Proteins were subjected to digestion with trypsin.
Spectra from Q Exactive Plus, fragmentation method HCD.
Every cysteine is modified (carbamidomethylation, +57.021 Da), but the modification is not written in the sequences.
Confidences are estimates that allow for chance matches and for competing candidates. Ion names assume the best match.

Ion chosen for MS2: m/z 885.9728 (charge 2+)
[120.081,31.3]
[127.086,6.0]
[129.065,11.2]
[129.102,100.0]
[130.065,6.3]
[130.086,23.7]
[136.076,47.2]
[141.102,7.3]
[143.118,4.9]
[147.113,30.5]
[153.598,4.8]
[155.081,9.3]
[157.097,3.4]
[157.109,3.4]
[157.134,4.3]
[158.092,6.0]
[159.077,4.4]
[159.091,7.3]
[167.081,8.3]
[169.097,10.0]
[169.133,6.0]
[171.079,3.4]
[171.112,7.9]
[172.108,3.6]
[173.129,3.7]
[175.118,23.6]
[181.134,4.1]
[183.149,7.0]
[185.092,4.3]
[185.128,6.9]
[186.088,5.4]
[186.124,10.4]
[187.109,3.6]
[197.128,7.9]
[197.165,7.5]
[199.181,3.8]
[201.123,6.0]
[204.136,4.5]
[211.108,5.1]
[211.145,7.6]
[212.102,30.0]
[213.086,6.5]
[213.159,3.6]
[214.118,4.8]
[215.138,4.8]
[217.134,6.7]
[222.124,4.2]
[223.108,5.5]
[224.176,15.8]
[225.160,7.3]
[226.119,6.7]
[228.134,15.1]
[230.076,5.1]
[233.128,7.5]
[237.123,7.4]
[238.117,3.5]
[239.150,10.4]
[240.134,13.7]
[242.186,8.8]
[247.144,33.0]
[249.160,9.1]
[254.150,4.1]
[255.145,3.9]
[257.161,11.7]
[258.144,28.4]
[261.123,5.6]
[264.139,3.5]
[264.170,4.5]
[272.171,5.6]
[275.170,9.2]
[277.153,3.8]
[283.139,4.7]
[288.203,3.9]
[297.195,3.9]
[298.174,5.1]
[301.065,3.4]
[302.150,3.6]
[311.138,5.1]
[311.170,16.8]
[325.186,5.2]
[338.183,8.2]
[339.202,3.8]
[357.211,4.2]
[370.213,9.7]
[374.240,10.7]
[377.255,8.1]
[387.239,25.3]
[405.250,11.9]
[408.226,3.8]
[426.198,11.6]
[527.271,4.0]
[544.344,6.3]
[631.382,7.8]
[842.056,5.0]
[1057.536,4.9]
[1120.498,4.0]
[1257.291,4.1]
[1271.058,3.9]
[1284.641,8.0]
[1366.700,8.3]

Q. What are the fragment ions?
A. imm F (120.081) | y1-H2O (129.102) | y1-NH3 (130.086) | imm Y (136.076) | y1 (147.113) | b2-H2O (224.176) | b2-NH3 (225.160) | b2 (242.186) | y2-H2O (257.161) | y2-NH3 (258.144) | y2 (275.170) | int PNV (311.170) | y3-NH3 (357.211) | y3 (374.240) | a3 (377.255) | b3-H2O (387.239) | b3 (405.250) | int PNVD (426.198) | y5 (544.344) | y6 (631.382) | y12 (1366.700)

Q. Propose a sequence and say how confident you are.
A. {"KLYPNVDFYSGIVQK": "99%"}

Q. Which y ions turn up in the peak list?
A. y1, y2, y3, y5, y6 and y12.

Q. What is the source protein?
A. Citrate synthase (ACCUM_3369, A0A5S4EPA2, Candidatus Accumulibacter), residues 360 to 374 (shared; other genes: 2).